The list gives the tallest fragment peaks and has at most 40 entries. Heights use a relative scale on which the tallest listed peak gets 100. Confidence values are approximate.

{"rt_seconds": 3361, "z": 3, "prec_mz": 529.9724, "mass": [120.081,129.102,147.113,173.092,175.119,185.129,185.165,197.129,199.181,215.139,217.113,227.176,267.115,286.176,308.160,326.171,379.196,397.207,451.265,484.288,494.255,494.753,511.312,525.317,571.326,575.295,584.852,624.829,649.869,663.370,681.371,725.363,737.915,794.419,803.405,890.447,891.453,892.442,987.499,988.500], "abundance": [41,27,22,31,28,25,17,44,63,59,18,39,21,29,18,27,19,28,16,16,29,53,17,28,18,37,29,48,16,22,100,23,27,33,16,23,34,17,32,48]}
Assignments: 175.12 y1 +R; 575.30 y9^2+; 624.83 y10^2+ +V; 681.37 y11^2+ +I; 737.92 y12^2+ +L; 227.18 b2 +IL; 199.18 a2
Putative peptide: ILIVTQTPPYMRR (confidence 0.90)
PTMs: none; Elemental formula: C72H122N20O18S; Monoisotopic mass: 1586.8967 Da; Precursor mass error: -0.8 ppm; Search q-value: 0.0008; Protein's organism: Mus musculus; Residues whose order the peaks leave open: T5-R12

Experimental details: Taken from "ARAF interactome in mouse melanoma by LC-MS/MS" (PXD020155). The sample was sourced from Mus musculus. Sample details: strain: NRAS-mutated mouse melanoma cells; material: cultured melanoma cells; medium: HAM F-12 with 10% fetal bovine serum; extract: anti-ARAF immunoprecipitation, on-bead tryptic digest. Proteins were cut into peptides with trypsin. Fragment spectra were generated by HCD and measured on Q Exactive HF-X.